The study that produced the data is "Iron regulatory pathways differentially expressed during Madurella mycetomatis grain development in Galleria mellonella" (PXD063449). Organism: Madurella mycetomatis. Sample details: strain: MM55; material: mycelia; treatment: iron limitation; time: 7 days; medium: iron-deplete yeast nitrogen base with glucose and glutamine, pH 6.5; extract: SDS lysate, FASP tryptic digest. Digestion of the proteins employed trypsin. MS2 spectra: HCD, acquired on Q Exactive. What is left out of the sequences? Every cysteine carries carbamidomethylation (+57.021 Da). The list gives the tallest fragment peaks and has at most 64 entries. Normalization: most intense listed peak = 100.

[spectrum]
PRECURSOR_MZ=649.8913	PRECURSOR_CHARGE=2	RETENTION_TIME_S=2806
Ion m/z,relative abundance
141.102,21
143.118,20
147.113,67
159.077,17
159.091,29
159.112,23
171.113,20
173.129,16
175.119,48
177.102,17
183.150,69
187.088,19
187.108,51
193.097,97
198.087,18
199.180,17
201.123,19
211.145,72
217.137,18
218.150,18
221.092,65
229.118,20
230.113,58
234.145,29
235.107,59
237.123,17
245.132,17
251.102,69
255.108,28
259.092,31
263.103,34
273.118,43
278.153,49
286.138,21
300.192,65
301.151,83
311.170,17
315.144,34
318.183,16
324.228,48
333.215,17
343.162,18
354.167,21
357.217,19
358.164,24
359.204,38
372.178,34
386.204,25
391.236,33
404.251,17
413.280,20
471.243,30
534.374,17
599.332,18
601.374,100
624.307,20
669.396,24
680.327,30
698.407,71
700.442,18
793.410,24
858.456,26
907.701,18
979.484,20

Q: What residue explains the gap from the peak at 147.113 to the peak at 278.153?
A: Observed 131.040, residue mass 131.040, matched to methionine (M).

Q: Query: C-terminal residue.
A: The residue is lysine (K).

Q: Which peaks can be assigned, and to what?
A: 147.113 y1, 211.145 b2-NH3, 278.153 y2, 324.228 int(PII), 354.167 int(EEL-H2O), 357.217 b3, 372.178 int(EEL), 391.236 y3, 471.243 int(VEEL), 601.374 y5, 698.407 b6, 700.442 y6

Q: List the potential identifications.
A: KVEELVPIIMK, 99%

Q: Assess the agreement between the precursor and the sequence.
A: Theoretical m/z 649.8912; mass error +0.1 ppm.